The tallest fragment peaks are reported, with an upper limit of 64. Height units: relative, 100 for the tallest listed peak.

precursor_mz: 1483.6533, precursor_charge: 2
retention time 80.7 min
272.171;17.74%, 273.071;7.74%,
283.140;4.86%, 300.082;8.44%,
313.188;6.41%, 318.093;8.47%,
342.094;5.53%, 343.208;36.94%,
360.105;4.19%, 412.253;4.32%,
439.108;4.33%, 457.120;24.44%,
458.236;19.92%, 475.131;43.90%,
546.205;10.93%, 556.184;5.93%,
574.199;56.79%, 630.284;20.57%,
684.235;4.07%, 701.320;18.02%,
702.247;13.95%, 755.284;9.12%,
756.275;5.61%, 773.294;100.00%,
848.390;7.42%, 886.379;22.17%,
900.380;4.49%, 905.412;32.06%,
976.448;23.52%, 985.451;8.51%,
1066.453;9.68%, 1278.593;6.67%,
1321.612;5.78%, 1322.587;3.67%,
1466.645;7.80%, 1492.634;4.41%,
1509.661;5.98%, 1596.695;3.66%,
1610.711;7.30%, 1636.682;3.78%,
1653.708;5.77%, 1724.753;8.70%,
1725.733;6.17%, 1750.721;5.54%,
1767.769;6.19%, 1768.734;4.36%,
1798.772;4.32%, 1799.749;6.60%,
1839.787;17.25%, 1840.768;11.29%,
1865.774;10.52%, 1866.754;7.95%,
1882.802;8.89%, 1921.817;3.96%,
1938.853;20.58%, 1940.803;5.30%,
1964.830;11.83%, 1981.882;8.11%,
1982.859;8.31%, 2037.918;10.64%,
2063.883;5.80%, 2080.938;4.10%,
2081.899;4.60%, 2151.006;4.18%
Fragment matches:
* 272.171 = y2
* 343.208 = y3
* 458.236 = y4
* 630.284 = y6
* 701.320 = y7
* 848.390 = y8
* 905.412 = y9
* 976.448 = y10
* 1596.695 = y16
* 1938.853 = y19
* 2037.918 = y20
* 2151.006 = y21
* 273.071 = b2
* 360.105 = b3
* 475.131 = b4
* 1921.817 = y19-NH3
* 342.094 = b3-H2O
* 457.120 = b4-H2O
* 300.082 = internal-DSD-H2O
* 318.093 = internal-DSD
Proposed sequence: [Acetyl]-DDSDFPPIVLDNGSGMC[Carbamidomethyl]KAGFAGDDAPR
P(correct): 98%
Also possible: none found
PTMs: acetylation on the N-terminus and carbamidomethylation on C17
Chemical formula: C125H188N34O46S2
Mass error: +2.1 ppm
Bond coverage: 15 of 27
Organism: Dreissena polymorpha
Neutral mass: 2965.292 Da

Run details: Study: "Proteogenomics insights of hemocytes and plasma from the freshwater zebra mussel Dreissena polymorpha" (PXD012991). The sample derives from Dreissena polymorpha. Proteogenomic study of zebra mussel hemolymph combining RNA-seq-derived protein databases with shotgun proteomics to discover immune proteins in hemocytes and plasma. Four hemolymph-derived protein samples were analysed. The proteins were cleaved with trypsin. Mass spectrometer: Q Exactive.